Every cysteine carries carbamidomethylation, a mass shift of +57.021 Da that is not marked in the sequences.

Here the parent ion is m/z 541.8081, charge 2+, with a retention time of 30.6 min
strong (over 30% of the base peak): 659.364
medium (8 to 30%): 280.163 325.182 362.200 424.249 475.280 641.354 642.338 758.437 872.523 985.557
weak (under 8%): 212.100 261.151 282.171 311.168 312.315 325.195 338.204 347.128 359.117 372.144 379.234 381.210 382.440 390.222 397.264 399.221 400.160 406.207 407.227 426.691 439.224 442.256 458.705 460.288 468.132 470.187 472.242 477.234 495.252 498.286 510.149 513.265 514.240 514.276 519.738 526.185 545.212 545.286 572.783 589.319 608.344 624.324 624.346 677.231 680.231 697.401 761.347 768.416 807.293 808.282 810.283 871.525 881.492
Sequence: PNLVPSITNK (confident)
Chemical formula: C48H83N13O15
Cleavages seen: 7 of 9
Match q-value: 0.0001
Termini: one end was not made by the enzyme
Order not fixed by the main ion series: P5-S6, N9-K10
Assignments:
212.100  b_2
261.151  y_2
325.182  b_3
362.200  y_3
399.221  int PSIT
407.227  b_4-NH3
424.249  b_4
475.280  y_4
545.286  y_5-NH3
608.344  b_6
641.354  y_6-H2O
642.338  y_6-NH3
659.364  y_6
758.437  y_7
871.525  y_8
985.557  y_9

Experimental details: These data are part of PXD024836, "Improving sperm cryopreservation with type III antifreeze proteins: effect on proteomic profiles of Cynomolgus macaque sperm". The sample: organism: Macaca fascicularis; material: sperm. Peptides were generated by digestion with trypsin. Instrument = timsTOF Pro.